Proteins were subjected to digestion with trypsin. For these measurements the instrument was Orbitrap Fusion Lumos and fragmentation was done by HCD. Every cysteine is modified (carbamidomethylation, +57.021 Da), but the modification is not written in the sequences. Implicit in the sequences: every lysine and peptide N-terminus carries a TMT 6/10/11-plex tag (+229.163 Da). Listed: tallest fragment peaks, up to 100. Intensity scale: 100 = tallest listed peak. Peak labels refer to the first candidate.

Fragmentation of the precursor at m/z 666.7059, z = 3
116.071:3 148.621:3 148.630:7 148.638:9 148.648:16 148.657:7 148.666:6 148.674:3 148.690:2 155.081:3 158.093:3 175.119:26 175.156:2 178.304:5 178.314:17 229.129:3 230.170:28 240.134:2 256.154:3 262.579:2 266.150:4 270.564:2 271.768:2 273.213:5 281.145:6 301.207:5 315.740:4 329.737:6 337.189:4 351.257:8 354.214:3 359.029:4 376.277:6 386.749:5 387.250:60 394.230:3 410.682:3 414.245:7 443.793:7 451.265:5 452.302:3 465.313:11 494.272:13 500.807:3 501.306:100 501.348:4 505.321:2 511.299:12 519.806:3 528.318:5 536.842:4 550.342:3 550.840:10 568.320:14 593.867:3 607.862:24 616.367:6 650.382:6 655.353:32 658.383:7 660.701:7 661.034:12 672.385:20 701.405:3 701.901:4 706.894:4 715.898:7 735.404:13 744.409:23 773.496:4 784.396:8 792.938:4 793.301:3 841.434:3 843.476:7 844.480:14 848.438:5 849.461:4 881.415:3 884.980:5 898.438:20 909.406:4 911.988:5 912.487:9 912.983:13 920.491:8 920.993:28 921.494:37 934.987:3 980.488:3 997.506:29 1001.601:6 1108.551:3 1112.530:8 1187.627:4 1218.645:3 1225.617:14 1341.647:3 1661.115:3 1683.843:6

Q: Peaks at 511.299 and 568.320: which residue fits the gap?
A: The gap equals 57.021 and corresponds to glycine (G), which has a residue mass of 57.021.

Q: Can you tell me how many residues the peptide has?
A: The peptide is 15 residues long.

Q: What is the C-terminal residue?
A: Arginine, written R.

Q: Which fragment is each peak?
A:
175.12  y1 +R
414.25  y4 +PAA
511.30  y5 +P
256.15  y5 2+
568.32  y6 +G
655.35  y7 +S
784.40  y8 +E
898.44  y9 +N
997.51  y10 +V
1112.53  y11 +D
1225.62  y12 +L
849.46  y14 2+ +KD
301.21  b1 +A
329.74  b2 2+ +K
773.50  b3 +D
387.25  b3 2+
443.79  b4 2+ +L
1001.60  b5 +D
501.31  b5 2+
550.84  b6 2+ +V
607.86  b7 2+ +N
672.39  b8 2+ +E
715.90  b9 2+ +S
744.41  b10 2+ +G
792.94  b11 2+ +P
158.09  y1-NH3
229.13  y2-NH3
494.27  y5-NH3
881.42  y9-NH3
980.49  y10-NH3
706.89  b9-H2O 2+
735.40  b10-H2O 2+
273.21  a1
660.70  p-H2O 3+
661.03  p-NH3 3+
155.08  internal-GP
240.13  internal-PAA
266.15  internal-PPA
337.19  internal-PPAA
701.41  internal-KDLD
230.17  whole tag

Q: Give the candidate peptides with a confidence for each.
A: AKDLDVNESGPPAAR (firm)

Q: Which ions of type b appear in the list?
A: b1, b2, b3, b4, b5, b6, b7, b8, b9, b10 and b11.

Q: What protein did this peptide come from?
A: Probable aquaporin PIP2-4 (PIP2-4, Q9FF53), residues 2 to 16.

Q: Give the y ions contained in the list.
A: y1, y4, y5, y6, y7, y8, y9, y10, y11, y12 and y14.

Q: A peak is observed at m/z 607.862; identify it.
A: m/z 607.862 is identified as b7 2+, representing the first 7 residues (AKDLDVN), charge 2+.